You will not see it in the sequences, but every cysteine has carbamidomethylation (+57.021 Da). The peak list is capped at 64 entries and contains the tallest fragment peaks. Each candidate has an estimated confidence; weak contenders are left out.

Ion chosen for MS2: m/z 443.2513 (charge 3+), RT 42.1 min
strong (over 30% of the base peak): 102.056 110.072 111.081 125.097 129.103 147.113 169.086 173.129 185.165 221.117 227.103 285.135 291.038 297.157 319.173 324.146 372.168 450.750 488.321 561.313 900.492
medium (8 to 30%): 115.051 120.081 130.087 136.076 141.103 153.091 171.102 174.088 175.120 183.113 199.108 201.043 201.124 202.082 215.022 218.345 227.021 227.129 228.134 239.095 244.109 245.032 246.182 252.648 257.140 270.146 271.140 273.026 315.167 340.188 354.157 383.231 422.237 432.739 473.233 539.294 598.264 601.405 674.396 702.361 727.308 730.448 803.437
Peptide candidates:
1. INSLPEIK[+114.0429]GSR | secure, 99%
PTMs: a diglycine remnant of ubiquitin on K8
Calculated mass: 1326.7256 Da
Matched intensity: 25%
Backbone bonds with an ion: 8 of 10
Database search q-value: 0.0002
Neutral mass: 1326.732 Da
Residues the ladder does not order: I1-N2, G9-S10
Fragment ions: 102.056 -> imm E; 175.120 -> y1; 228.134 -> b2; 297.157 -> b3-H2O; 315.167 -> b3; 319.173 -> y3; 340.188 -> internal-LPE; 450.750 -> y7++; 561.313 -> y4; 674.396 -> y5; 803.437 -> y6; 900.492 -> y7

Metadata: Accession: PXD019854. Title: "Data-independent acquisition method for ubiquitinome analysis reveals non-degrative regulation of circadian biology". Sample: Homo sapiens. Sample details: strain: U2OS; material: cells; treatment: MG132 (proteasome inhibitor); dose: 10 µM; time: 4 h; medium: DMEM with 10% fetal bovine serum; extract: diGly (K-ε-GG) antibody enrichment; fraction: pool P1. Digested with trypsin. Measured on Q Exactive (HCD).